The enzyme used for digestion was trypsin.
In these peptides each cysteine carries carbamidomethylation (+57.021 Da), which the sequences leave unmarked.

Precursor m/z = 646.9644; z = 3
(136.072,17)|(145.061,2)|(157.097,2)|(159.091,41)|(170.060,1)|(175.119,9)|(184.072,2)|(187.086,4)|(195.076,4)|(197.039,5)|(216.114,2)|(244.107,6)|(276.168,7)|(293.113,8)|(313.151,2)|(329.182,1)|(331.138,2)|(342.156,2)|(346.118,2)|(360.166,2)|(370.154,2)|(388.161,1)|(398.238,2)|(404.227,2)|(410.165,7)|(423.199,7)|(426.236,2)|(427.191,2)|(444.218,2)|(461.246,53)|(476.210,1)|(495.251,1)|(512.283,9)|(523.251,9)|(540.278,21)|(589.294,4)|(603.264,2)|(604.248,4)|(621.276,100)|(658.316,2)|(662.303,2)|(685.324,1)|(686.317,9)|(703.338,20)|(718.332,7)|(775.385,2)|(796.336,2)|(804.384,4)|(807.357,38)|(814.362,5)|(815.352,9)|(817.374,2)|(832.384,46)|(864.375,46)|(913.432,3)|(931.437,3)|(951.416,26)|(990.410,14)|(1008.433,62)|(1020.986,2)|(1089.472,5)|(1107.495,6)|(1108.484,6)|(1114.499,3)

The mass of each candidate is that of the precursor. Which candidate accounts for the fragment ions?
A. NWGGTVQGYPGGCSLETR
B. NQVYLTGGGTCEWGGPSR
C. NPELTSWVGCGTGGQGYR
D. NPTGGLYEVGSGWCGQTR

D; NPTGGLYEVGSGWCGQTR.

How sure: high
Matched peaks: 621.276: y5, 1008.433: y9, 461.246: y4, 864.375: y7, 832.384: b8, 159.091: imm(W), 807.357: y6, 951.416: y8, 540.278: b6, 703.338: b7, 990.410: y9-18, 512.283: a6, 523.251: b6-17, 686.317: b7-17, 815.352: b8-17, 175.119: y1, 293.113: YE internal, 276.168: y2, 410.165: b5-17, 1107.495: y10, 244.107: GW internal, 1089.472: y10-18, 814.362: b8-18, 195.076: b2-17, 589.294: PTGGLY internal, 604.248: y5-17, 804.384: a8, 931.437: b9, 1114.499: b12-18, 913.432: b9-18, 313.151: b3, 444.218: y4-17, 331.138: SGW internal, 427.191: b5, 216.114: GW-28 internal, 603.264: y5-18, 426.236: PTGGL internal, 404.227: y3, 145.061: GS internal, 157.097: VG internal, 346.118: CGQ internal, 685.324: b7-18, 388.161: GSGW internal, 329.182: TGGL internal, 476.210: y8^2